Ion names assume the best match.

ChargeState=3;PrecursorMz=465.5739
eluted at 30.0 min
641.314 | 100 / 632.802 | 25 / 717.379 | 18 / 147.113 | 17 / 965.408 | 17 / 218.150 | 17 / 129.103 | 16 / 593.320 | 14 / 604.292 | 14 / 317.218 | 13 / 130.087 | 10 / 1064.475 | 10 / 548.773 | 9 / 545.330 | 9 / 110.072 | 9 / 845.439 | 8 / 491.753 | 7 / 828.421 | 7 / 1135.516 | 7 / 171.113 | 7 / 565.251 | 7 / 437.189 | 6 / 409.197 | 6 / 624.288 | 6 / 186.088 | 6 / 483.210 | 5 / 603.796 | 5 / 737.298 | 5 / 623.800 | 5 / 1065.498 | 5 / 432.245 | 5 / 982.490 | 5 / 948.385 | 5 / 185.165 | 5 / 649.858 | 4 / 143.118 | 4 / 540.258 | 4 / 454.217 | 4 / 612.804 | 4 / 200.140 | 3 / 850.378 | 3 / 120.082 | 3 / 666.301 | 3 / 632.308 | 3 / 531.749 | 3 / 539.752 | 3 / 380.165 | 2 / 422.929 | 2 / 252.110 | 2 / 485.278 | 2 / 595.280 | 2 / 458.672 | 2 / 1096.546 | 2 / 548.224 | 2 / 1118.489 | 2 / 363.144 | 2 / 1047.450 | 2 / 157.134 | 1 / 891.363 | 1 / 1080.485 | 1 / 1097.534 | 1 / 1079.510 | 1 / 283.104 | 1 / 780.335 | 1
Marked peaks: 147.113 y1 | 218.150 y2 | 317.218 y3 | 432.245 y4 | 545.330 y5 | 717.379 y7 | 845.439 y8 | 982.490 y9 | 491.753 y9²⁺ | 1096.546 y10 | 548.773 y10²⁺ | 612.804 y11²⁺ | 641.314 y12²⁺ | 171.113 b2 | 850.378 b8 | 539.752 b10²⁺ | 129.103 y1-H2O | 130.087 y1-NH3 | 200.140 y2-H2O | 1079.510 y10-NH3 | 540.258 y10-NH3²⁺ | 603.796 y11-H2O²⁺ | 604.292 y11-NH3²⁺ | 632.308 y12-H2O²⁺ | 632.802 y12-NH3²⁺ | 143.118 a2 | 186.088 GQ internal | 252.110 NH internal | 380.165 QNH internal | 437.189 GQNH internal | 110.072 imm(H)
Candidate: IGQNHQGDLDVAK (99%)
Protein match: N-acetylneuraminate-9-phosphate synthase (NANS, Q9NR45); Order not fixed by the main ion series: G7-D8

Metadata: The sample was sourced from Homo sapiens. The technique used to fragment the peptides was HCD.